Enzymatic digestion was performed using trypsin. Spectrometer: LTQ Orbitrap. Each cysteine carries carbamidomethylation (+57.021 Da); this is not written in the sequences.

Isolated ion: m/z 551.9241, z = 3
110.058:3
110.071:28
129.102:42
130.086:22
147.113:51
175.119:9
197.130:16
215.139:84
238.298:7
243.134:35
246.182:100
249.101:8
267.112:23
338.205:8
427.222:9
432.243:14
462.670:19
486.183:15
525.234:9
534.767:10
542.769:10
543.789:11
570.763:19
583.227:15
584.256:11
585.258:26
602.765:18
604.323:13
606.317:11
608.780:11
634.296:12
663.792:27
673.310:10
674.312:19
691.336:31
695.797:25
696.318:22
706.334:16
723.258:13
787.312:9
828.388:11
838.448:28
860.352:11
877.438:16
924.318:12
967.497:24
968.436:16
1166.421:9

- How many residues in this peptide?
  Residues: 15.

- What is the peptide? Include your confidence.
  1) ELIEHGM(+15.99)HGSDADVK	98%

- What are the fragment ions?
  [(110.071, "Imm-H"), (129.102, "y1-18"), (130.086, "y1-17"), (147.113, "y1"), (215.139, "a2"), (243.134, "b2"), (246.182, "y2"), (338.205, "b3-18"), (432.243, "y4"), (585.258, "y11(2+)"), (602.765, "b11-18(2+)"), (634.296, "y6"), (673.310, "y7-18"), (674.312, "y7-17"), (691.336, "y7"), (695.797, "b13-18(2+)"), (828.388, "y8")]

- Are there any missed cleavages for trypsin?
  Missed sites: 0.

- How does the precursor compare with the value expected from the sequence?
  Since the calculated m/z is 551.9228, the error works out to +2.4 ppm.

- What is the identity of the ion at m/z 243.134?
  The signal at m/z 243.134 corresponds to b2, namely the first 2 residues (EL), charge 1+.